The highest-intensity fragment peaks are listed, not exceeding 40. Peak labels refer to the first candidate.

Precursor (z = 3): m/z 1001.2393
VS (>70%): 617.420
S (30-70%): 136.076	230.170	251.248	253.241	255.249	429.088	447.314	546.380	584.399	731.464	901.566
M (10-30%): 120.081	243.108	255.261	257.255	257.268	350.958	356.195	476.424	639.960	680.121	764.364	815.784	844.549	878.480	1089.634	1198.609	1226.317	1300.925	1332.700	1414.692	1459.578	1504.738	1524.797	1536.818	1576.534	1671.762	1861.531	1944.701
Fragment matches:
* 447.314 = y2 +AK(tmt)
* 546.380 = y3 +V
* 617.420 = y4 +A
* 584.399 = b3 +(tmt)-LLQ
* 731.464 = b4 +F
* 844.549 = b5 +L
* 901.566 = b6 +G
* 1089.634 = b8 +TS
* 1536.818 = b12-17
* 356.195 = internal-LNQ
* 120.081 = Imm-F
* 136.076 = Imm-Y
* 230.170 = tag ion
Sequence: (tmt)-LLQFLGTSTFSEYTVLNQIAVAK(tmt), 90%
Mass error: +0.6 ppm; Precursor neutral mass: 3000.696 Da

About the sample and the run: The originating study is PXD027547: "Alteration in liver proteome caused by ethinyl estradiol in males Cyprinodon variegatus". The biological source of the sample is Cyprinodon variegatus. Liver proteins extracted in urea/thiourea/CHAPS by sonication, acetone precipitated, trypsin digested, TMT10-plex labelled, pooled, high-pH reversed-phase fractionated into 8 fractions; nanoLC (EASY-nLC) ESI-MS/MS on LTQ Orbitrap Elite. Recorded for this sample: run type: fraction series; material: liver; sex: male; TMT mix: 5 ethinyl estradiol 100 ng/L pools and 5 solvent control (DMSO) pools; time: 7 days exposure. Enzyme used for proteolysis: trypsin. The mass spectrometer was LTQ Orbitrap Elite.